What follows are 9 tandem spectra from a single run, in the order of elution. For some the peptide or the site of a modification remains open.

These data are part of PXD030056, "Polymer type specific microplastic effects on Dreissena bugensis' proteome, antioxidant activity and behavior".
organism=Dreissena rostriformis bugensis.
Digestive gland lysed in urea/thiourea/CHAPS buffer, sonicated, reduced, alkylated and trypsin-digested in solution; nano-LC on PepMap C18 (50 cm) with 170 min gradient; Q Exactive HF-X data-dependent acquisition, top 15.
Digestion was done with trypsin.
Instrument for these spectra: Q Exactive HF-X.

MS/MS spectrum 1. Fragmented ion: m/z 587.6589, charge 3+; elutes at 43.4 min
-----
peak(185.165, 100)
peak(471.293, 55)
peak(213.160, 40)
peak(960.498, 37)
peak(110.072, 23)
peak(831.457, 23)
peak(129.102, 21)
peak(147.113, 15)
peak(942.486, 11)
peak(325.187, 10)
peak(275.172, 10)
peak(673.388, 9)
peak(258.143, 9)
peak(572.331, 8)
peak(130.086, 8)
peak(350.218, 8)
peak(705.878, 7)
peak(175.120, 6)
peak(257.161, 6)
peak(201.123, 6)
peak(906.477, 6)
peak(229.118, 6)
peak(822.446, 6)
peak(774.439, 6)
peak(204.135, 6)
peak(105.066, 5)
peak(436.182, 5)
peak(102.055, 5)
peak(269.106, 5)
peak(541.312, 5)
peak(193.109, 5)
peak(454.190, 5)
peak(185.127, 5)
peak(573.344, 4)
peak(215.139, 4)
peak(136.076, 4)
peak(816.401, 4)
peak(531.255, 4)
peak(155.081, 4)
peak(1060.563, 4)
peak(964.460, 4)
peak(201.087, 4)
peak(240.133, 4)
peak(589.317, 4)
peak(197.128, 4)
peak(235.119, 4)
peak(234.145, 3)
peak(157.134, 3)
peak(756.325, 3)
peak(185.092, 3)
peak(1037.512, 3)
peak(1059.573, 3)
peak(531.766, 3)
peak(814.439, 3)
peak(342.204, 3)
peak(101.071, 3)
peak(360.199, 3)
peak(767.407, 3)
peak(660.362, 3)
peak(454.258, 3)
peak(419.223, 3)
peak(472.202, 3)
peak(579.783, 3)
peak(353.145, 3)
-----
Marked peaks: a2 (185.165) | b2 (213.160) | immonium H (110.072) | y1-H2O (129.102) | y1 (147.113) | y8-NH3 (942.486) | y1-NH3 (130.086) | b3 (350.218) | y13 2+ (705.878) | y2-NH3 (201.123) | y7 (822.446) | immonium E (102.055) | immonium Q (101.071)
Assignment: VIHPGLPSHPQHELAK selected as M+1 - doubtful, 30%; or other - leaning, 70%

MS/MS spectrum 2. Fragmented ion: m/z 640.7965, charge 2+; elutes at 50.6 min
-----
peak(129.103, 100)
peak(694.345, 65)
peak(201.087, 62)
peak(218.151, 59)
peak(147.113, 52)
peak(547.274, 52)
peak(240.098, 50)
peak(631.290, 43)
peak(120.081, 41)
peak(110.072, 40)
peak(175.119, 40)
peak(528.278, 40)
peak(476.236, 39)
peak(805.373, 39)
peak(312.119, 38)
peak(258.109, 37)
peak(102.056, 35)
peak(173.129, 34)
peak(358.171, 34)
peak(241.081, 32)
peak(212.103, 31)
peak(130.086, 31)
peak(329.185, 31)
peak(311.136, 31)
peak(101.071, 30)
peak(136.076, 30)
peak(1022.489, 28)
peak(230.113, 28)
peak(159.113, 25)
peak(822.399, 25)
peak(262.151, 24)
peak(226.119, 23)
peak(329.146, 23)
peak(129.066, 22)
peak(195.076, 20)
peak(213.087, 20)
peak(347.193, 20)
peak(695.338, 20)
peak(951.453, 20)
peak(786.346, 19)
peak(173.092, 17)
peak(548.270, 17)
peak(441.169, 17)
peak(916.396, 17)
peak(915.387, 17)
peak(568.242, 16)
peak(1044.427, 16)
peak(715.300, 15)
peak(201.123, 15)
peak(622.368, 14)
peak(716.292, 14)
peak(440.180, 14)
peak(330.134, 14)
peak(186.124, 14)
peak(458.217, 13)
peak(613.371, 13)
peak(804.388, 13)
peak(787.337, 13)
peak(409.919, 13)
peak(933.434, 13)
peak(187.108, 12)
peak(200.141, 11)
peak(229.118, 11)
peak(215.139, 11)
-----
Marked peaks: y1-H2O (129.103) | y2 (218.151) | y1 (147.113) | b2-H2O (240.098) | prec-H2O 2+ (631.290) | y4 (476.236) | b3-NH3 (312.119) | b2 (258.109) | a1 (102.056) | b2-NH3 (241.081) | y1-NH3 (130.086) | y3-H2O (329.185) | b3-H2O (311.136) | immonium Q (101.071) | y9 (1022.489) | a2 (230.113) | b3 (329.146) | y3 (347.193) | y8 (951.453) | b7-H2O (786.346) | b8-H2O isotope (916.396) | b8-H2O (915.387) | b9-H2O (1044.427) | y2-NH3 (201.123) | b7-NH3 (787.337) | y8-H2O (933.434) | y2-H2O (200.141)
Assignment: EQAKM(ox)AEEEAK selected as M+1 - confident, 98%

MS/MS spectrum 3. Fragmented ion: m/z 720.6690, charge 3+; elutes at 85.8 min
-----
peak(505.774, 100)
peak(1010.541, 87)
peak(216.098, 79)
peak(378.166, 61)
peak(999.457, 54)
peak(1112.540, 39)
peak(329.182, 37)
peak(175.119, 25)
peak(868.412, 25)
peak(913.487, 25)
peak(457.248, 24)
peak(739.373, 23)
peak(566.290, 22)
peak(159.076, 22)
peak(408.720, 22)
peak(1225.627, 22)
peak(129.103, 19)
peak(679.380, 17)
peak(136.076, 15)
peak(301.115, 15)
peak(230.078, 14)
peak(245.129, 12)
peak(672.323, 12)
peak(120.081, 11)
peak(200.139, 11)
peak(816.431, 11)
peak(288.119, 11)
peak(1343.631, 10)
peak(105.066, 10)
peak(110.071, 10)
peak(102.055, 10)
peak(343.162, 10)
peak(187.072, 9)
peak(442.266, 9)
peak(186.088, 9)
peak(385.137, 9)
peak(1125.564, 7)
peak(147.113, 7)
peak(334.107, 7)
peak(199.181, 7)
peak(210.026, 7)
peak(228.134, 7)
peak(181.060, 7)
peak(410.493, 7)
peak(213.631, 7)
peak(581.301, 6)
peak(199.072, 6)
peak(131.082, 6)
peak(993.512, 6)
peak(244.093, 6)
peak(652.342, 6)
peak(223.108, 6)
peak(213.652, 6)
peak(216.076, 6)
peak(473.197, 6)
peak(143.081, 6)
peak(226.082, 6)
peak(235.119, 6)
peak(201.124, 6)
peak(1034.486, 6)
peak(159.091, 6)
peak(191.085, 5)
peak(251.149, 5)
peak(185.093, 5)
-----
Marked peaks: y8 2+ (505.774) | y8 (1010.541) | internal EN-CO (216.098) | y1 (175.119) | y7 (913.487) | y7 2+ (457.248) | internal PHIYVE (739.373) | y4 (566.290) | b2 (159.076) | y6 2+ (408.720) | y5 (679.380) | immonium Y (136.076) | internal GEN (301.115) | internal DN (230.078) | y11 2+ (672.323) | internal NI-CO (200.139) | y6 (816.431) | b3 (288.119) | y11 (1343.631) | immonium H (110.071) | immonium E (102.055) | internal DNI (343.162) | internal GE (187.072) | internal NA (186.088) | b4-NH3 (385.137) | y9 (1125.564) | internal SMD (334.107) | internal NI (228.134) | a2 (131.082) | y8-NH3 (993.512) | internal EN (244.093) | b5 (473.197) | internal EN-H2O (226.082) | internal PH (235.119) | internal IS (201.124) | internal HI (251.149)
Assignment: TGENADNISMDPPHIYVER selected as M+2 - confident, 98%

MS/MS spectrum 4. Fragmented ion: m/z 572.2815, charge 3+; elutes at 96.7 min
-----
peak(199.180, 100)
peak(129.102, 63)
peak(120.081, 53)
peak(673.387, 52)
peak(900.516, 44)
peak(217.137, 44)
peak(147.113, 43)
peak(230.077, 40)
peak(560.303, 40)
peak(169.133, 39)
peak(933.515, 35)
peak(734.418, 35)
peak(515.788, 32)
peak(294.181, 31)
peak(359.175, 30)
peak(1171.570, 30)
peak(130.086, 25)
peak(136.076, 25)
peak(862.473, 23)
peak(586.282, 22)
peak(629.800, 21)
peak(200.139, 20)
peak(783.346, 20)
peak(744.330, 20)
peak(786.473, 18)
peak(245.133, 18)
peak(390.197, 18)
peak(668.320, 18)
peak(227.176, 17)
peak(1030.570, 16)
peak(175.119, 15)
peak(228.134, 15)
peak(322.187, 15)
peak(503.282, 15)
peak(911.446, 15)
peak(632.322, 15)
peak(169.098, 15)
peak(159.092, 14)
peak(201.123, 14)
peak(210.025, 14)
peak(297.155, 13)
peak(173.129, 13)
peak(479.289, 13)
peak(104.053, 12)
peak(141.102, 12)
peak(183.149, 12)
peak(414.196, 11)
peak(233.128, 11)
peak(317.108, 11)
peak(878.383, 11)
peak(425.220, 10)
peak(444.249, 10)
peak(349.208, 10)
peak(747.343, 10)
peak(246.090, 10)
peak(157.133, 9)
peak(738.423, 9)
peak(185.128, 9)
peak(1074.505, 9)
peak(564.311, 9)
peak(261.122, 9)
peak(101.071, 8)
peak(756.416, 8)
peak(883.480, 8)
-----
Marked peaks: a2 (199.180) | y1-H2O (129.102) | immonium F (120.081) | y1 (147.113) | y2 (294.181) | y9 (1171.570) | y1-NH3 (130.086) | immonium Y (136.076) | y9 2+ (586.282) | y10 2+ (629.800) | y6 (783.346) | y12 2+ (744.330) | y5 (668.320) | b2 (227.176) | y7 (911.446) | immonium W (159.092) | immonium M (104.053) | internal NDS (317.108) | y3 (425.220) | internal PYKDGW (747.343) | y8 (1074.505)
Assignment: LINDSPYKDGWMFK selected as M+1 - confident, 99%

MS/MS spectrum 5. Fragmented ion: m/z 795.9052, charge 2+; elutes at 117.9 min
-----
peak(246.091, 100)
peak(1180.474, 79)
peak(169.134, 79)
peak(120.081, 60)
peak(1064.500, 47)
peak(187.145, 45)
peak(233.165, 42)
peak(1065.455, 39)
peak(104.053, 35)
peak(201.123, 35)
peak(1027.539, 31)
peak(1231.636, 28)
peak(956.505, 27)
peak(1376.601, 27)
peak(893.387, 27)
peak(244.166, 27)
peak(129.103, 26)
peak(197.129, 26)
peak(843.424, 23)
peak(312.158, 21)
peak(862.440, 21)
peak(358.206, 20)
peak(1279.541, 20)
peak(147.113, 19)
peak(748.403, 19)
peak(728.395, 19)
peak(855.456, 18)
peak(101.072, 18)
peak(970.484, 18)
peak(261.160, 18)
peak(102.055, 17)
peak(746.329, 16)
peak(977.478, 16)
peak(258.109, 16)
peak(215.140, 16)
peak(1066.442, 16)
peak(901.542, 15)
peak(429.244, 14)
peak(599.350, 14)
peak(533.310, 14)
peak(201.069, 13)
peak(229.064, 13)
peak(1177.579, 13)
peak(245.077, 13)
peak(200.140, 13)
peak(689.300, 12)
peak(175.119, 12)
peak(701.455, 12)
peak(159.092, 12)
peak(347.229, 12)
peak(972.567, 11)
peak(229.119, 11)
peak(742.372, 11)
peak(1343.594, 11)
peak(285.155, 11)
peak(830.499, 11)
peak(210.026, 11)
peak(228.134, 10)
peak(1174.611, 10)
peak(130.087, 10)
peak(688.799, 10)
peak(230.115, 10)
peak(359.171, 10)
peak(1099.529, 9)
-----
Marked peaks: b2 (246.091) | immonium F (120.081) | immonium M (104.053) | y10 (1027.539) | y12 (1231.636) | y9 (956.505) | y2 (244.166) | y1-H2O (129.103) | y8 (843.424) | y3 (358.206) | y1 (147.113) | y7 (728.395) | immonium E (102.055) | y4 (429.244) | y6 (599.350) | b2-NH3 (229.064) | internal NIG (285.155) | y11 (1174.611) | y1-NH3 (130.087) | b3 (359.171)
Assignment: MNIGFALDEGLANPK selected as M+1 - confident, 99%

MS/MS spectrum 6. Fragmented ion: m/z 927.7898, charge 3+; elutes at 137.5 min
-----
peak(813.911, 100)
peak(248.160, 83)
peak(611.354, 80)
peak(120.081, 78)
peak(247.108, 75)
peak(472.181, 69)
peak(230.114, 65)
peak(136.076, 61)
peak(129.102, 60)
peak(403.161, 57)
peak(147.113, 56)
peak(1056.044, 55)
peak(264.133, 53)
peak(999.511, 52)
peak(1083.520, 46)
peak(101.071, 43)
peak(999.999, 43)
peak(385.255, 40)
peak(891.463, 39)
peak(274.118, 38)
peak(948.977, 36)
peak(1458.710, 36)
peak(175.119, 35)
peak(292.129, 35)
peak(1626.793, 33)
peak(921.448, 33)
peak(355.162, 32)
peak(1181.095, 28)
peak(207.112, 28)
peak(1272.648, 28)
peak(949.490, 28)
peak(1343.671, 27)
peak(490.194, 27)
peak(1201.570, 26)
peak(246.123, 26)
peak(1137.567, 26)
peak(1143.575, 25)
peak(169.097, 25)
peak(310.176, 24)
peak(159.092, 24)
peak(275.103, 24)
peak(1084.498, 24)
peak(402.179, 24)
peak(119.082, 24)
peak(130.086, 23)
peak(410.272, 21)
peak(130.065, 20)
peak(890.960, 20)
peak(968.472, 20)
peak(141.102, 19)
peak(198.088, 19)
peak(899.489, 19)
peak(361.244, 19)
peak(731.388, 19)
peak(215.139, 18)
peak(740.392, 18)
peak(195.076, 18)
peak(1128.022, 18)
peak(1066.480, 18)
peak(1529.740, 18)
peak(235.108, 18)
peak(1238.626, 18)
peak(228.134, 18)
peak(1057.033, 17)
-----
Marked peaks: y2 (248.160) | immonium F (120.081) | immonium Y (136.076) | y1-H2O (129.102) | b3-NH3 (403.161) | y1 (147.113) | a2 (264.133) | a1 (101.071) | y15 2+ isotope (891.463) | b2-H2O (274.118) | b2 (292.129) | prec-NH3 3+ (921.448) | b4-NH3 (490.194) | immonium W (159.092) | b2-NH3 (275.103) | b3-H2O (402.179) | y1-NH3 (130.086) | y15 2+ (890.960) | y3 (361.244) | b19-NH3 2+ (1128.022)
Assignment: QYQSYLTDGC(cam)WSPVRPSVFFITK selected as M+2 - tentative, 60%; or other - tentative, 40%

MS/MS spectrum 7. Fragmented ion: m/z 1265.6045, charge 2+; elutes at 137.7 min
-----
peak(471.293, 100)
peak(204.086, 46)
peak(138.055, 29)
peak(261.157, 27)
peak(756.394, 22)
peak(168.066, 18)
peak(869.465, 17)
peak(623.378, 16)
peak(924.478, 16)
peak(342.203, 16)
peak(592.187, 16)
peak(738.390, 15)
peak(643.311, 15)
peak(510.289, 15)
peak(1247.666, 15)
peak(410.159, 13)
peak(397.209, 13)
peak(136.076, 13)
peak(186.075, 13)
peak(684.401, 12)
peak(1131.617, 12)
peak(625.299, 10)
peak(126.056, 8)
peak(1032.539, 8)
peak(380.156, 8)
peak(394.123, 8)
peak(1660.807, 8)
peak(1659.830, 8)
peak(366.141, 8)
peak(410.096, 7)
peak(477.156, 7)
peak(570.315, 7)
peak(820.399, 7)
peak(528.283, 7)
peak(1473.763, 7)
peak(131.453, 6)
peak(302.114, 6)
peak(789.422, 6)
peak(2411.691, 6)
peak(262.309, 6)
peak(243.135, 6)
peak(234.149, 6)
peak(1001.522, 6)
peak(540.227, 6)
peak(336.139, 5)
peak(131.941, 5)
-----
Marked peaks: y4 (471.293) | y2 (261.157) | b5-H2O (592.187) | immonium Y (136.076) | y6 (684.401) | y10 (1131.617) | internal DYD (394.123) | y16 (1659.830) | b4-H2O (477.156) | y14 (1473.763)
Assignment: ESDYDFIGEGDGLGYNINVPINK selected as M+1 - fairly confident, 90%

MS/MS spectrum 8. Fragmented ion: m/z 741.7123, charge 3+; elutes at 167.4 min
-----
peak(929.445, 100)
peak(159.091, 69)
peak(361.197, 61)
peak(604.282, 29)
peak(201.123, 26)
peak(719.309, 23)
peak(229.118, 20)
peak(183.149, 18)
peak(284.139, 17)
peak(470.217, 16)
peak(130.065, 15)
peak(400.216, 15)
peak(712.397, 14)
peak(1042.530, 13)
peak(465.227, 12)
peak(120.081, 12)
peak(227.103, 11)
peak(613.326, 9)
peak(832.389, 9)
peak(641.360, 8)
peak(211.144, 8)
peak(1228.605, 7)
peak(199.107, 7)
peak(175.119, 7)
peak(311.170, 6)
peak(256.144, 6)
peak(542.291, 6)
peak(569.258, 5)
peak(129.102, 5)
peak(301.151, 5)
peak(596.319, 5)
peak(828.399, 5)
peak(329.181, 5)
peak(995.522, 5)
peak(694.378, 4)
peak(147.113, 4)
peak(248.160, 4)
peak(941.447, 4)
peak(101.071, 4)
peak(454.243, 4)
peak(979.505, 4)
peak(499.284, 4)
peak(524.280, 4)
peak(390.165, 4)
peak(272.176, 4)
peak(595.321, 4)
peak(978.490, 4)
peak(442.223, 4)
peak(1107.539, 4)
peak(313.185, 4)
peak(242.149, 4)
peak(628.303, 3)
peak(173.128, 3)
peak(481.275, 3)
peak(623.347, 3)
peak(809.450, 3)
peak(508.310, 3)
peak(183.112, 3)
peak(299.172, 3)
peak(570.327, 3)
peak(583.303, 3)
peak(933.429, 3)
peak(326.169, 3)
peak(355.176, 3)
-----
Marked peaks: none made
Assignment: none found

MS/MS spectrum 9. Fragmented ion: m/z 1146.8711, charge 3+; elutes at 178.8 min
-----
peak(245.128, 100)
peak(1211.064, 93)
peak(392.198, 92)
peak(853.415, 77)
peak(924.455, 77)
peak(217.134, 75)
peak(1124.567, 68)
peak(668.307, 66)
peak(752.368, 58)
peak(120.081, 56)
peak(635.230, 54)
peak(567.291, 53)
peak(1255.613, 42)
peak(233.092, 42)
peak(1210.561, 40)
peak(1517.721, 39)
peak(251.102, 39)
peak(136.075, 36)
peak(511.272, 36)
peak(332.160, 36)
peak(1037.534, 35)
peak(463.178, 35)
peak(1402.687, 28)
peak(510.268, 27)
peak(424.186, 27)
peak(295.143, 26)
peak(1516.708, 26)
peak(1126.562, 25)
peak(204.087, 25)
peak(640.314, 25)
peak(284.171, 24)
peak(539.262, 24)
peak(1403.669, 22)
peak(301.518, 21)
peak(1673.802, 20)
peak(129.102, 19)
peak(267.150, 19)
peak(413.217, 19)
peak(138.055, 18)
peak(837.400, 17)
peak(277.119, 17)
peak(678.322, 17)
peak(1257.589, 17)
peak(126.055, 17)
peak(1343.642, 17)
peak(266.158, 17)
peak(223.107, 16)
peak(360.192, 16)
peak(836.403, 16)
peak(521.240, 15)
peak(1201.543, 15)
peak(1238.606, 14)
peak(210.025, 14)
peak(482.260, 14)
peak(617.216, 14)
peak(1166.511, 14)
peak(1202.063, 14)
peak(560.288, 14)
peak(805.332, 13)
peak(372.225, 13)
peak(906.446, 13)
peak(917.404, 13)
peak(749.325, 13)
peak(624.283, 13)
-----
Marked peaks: internal PF (245.128) | y23 2+ isotope (1211.064) | internal PFF (392.198) | y8 (853.415) | y9 (924.455) | internal PF-CO (217.134) | y11 (1124.567) | internal PFFFE (668.307) | y7 (752.368) | immonium F (120.081) | internal PSYDGD (635.230) | y5 (567.291) | y12 (1255.613) | b2-H2O (233.092) | y23 2+ (1210.561) | y14 isotope (1517.721) | b2 (251.102) | immonium Y (136.075) | y4 isotope (511.272) | b3-H2O (332.160) | y10 (1037.534) | internal PSYD (463.178) | y13 (1402.687) | y4 (510.268) | internal FFE (424.186) | internal FF (295.143) | y14 (1516.708) | y2 (284.171) | internal PFFF (539.262) | y1-H2O (129.102) | y2-NH3 (267.150) | y3 (413.217) | y8-NH3 isotope (837.400) | internal FE (277.119) | y6-NH3 (678.322) | a2 (223.107) | y8-NH3 (836.403) | internal FFEP (521.240) | b10 (1201.543) | y23-NH3 2+ (1202.063) | y9-H2O (906.446)
Assignment: YSVPFFFEPSYDGDIGVNFMSLATGQGPEHK selected as M+2 - tentative, 55%; or YSVPFFFEPSYDGDIGVN(deam)FMSLATGQGPEHK selected as M+1 - tentative, 40%
Deamidation and a 13C precursor both add about 1 Da.